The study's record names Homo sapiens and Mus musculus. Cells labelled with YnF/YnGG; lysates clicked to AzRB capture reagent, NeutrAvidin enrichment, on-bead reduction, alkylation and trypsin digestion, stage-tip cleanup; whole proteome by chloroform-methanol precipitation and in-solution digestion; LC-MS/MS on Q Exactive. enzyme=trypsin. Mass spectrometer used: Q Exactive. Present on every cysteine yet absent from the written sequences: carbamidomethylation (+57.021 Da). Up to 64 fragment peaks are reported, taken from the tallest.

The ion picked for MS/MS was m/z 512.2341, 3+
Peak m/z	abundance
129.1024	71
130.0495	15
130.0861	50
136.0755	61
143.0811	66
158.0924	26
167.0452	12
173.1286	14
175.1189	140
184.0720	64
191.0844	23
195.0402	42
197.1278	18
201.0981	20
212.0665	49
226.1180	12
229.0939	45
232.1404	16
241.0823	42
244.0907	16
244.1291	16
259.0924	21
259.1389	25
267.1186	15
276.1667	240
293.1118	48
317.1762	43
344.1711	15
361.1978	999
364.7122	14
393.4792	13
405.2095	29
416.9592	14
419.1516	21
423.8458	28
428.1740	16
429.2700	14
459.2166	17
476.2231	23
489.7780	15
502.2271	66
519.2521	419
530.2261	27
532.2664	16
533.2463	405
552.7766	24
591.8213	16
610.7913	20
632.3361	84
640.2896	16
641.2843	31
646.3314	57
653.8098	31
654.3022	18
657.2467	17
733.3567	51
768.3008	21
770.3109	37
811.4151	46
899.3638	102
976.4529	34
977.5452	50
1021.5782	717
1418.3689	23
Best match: NNSDKDQSLGN(+0.98)WR
Match probability: 99%
PTMs: deamidation on N11
Calculated mass: 1533.6808 Da
Precursor mass error: -0.2 ppm
Share of listed intensity explained: 42%
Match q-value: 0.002
Protein's organism: Homo sapiens
Observed mass: 1533.680 Da
Residues the ladder does not order: S3-D4, D6-Q7
What each peak is: 175.1189 y(1), 361.1978 y(2), 476.2231 y(3), 533.2463 y(4), 646.3314 y(5), 733.3567 y(6), 976.4529 y(8), 552.7766 y(9)^2+, 653.8098 y(11)^2+, 229.0939 b(2), 158.0924 y(1)-NH3, 344.1711 y(2)-NH3, 212.0665 b(2)-NH3, 657.2467 b(6)-NH3, 201.0981 a(2), 244.0907 internal DQ, 244.1291 internal DK, 459.2166 internal KDQS